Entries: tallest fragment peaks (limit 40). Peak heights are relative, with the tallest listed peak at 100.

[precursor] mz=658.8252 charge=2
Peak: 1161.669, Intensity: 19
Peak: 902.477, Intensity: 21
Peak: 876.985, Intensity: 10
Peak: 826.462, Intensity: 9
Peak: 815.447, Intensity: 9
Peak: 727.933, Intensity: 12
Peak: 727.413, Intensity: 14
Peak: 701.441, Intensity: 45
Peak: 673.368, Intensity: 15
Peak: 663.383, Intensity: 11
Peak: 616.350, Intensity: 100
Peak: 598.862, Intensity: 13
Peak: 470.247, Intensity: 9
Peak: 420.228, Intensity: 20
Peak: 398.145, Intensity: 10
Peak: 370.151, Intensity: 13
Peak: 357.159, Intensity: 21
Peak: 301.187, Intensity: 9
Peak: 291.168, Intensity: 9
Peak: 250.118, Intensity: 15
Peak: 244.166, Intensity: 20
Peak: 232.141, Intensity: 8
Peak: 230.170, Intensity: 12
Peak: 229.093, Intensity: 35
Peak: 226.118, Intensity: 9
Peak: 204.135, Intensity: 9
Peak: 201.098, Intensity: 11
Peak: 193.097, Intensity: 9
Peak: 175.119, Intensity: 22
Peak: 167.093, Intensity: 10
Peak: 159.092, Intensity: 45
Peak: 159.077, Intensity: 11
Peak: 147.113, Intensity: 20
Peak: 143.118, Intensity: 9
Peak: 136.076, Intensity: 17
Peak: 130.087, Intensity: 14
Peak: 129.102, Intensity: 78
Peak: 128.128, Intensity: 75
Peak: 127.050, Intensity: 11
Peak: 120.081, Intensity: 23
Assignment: (+57.02)-NGWSAQPVC(+57.02)IK
Posterior probability: 0.55
Could also be: something else (0.45)
Fragment ions:
Peak: 1161.669, Intensity: 19 ?
Peak: 902.477, Intensity: 21 y8
Peak: 876.985, Intensity: 10 ?
Peak: 826.462, Intensity: 9 ?
Peak: 815.447, Intensity: 9 y7
Peak: 727.933, Intensity: 12 ?
Peak: 727.413, Intensity: 14 ?
Peak: 701.441, Intensity: 45 ?
Peak: 673.368, Intensity: 15 ?
Peak: 663.383, Intensity: 11 ?
Peak: 616.350, Intensity: 100 y5
Peak: 598.862, Intensity: 13 ?
Peak: 470.247, Intensity: 9 internal PVC(+57.02)I
Peak: 420.228, Intensity: 20 y3
Peak: 398.145, Intensity: 10 b3-NH3
Peak: 370.151, Intensity: 13 ?
Peak: 357.159, Intensity: 21 internal PVC(+57.02)
Peak: 301.187, Intensity: 9 ?
Peak: 291.168, Intensity: 9 ?
Peak: 250.118, Intensity: 15 ?
Peak: 244.166, Intensity: 20 ?
Peak: 232.141, Intensity: 8 ?
Peak: 230.170, Intensity: 12 ?
Peak: 229.093, Intensity: 35 b2
Peak: 226.118, Intensity: 9 ?
Peak: 204.135, Intensity: 9 ?
Peak: 201.098, Intensity: 11 a2
Peak: 193.097, Intensity: 9 ?
Peak: 175.119, Intensity: 22 ?
Peak: 167.093, Intensity: 10 ?
Peak: 159.092, Intensity: 45 W immonium
Peak: 159.077, Intensity: 11 ?
Peak: 147.113, Intensity: 20 y1
Peak: 143.118, Intensity: 9 ?
Peak: 136.076, Intensity: 17 ?
Peak: 130.087, Intensity: 14 y1-NH3
Peak: 129.102, Intensity: 78 y1-H2O
Peak: 128.128, Intensity: 75 ?
Peak: 127.050, Intensity: 11 ?
Peak: 120.081, Intensity: 23 ?

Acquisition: The digest was prepared with trypsin. The fragmentation method was HCD, and the measurements were made on Q Exactive HF.